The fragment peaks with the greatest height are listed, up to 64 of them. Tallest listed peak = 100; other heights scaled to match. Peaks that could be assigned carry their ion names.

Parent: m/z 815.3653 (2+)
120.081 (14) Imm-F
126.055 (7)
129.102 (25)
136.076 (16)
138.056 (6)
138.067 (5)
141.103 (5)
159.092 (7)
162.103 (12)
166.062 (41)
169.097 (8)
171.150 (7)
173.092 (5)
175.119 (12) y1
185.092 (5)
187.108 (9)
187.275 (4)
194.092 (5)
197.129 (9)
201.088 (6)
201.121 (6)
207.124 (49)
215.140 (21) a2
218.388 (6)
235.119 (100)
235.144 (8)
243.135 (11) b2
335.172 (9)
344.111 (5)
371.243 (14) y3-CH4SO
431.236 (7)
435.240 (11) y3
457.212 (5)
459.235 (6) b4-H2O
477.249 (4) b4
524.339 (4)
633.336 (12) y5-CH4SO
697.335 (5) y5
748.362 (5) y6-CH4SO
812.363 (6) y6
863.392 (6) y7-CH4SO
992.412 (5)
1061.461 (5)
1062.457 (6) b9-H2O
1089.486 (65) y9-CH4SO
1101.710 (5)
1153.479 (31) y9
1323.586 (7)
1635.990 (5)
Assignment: EIPHPEDDFDM[Oxidation]LR [almost certain, 99%]
Mods: oxidation on M11 | Molecular formula: C70H104N18O25S | Calculated monoisotopic mass: 1628.7141 Da | Precursor mass error: +1.2 ppm | Share of listed intensity explained: 36% | Backbone bonds with an ion: 6 of 12 | Order not fixed by the main ion series: E1-I2, P3-H4, P5-D7, F9-D10, M11-L12

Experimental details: Sample conditions: material: conidial surface peptides (trypsin shaving); medium: potato dextrose agar. The sample was digested using trypsin. The instrument used was Q Exactive HF.